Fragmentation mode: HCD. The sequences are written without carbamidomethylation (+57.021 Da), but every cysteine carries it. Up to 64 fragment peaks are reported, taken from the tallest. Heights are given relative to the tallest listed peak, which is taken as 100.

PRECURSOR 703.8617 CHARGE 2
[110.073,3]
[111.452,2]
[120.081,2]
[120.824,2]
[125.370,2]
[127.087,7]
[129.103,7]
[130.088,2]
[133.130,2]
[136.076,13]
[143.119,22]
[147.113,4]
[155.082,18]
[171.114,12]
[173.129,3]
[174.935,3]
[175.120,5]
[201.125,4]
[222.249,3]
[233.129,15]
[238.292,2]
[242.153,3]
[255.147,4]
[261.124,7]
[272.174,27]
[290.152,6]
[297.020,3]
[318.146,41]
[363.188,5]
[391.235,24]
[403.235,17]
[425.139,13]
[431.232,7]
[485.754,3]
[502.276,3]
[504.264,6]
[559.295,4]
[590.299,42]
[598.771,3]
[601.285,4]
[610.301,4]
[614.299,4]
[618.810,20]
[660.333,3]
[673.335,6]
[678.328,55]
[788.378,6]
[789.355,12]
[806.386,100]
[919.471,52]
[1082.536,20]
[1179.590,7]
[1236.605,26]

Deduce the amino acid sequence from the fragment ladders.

Neutral precursor mass: 1405.709 Da, from m/z 703.8617 at charge 2+.

y series from the C-terminal end, starting value H2O + H+ (19.018):
y1 175.120: +156.102 = R
y2 272.174: +97.054 = P
y4 504.264: +232.090 = a gap that fits M + T (order open)
y6 678.328: +174.064 = a gap consistent with S + S
y7 806.386: +128.058 = Q
y8 919.471: +113.085 = L/I
y9 1082.536: +163.065 = Y
y10 1179.590: +97.054 = P
y11 1236.605: +57.015 = G
From the final y ion to the full peptide (MH+): 170.11 = a gap that fits A + V, or G + L/I (order open)

So far the sequence reads [170.11 Da]GPYLQ[174.064 Da][232.090 Da]PR, with masses in place of the unread parts. Any L could be I.

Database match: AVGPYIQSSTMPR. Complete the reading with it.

Gap 170.11 -> AV (170.106)
Gap 174.064 -> SS (174.064)
Gap 232.090 -> TM (232.088)
Total: 1405.702 Da calculated, 1405.709 Da from the precursor.

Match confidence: 0.99
Ions assigned:
806.39  y7
678.33  y6
919.47  y8
590.30  y10^2
318.15  int. GPY
272.17  y2
1236.61  y11
143.12  a2
1082.54  y9
618.81  y11^2
155.08  int. GP
233.13  int. PY-CO
136.08  Imm-Y
789.36  y7-NH3
171.11  b2
127.09  int. GP-CO
261.12  int. PY
1179.59  y10
431.23  int. GPYI
504.26  y4
788.38  y7-H2O
175.12  y1
255.15  y2-NH3
610.30  y11-NH3^2
242.15  int. IQ